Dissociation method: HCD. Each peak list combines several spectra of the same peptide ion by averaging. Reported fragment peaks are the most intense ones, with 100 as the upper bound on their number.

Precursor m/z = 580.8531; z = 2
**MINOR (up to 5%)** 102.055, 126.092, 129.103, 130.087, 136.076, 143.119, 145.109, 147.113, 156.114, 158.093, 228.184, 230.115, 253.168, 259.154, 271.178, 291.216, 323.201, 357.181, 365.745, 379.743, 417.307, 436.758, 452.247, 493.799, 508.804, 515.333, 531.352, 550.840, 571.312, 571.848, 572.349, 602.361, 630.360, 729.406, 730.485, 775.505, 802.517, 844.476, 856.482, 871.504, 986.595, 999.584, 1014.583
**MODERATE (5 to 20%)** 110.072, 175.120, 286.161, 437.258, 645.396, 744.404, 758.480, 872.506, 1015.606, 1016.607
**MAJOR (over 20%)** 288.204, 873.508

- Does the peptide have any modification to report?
  The answer is yes: an iTRAQ 4-plex tag on the N-terminus and an iTRAQ 4-plex tag on K1.

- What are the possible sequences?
  [iTRAQ4plex]-K[iTRAQ4plex]NNIDLR, probability 99%

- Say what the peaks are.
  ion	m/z
whole tag	145.109
y1-NH3	158.093
y1	175.120
y2-NH3	271.178
y2	288.204
b4++	379.743
b1	417.307
b5++	437.258
b6++	493.799
b2	531.352
parent-H2O++	571.848
y5	630.360
b3	645.396
a4	730.485
y6	744.404
b4	758.480
b5-NH3	856.482
b5	873.508
b6	986.595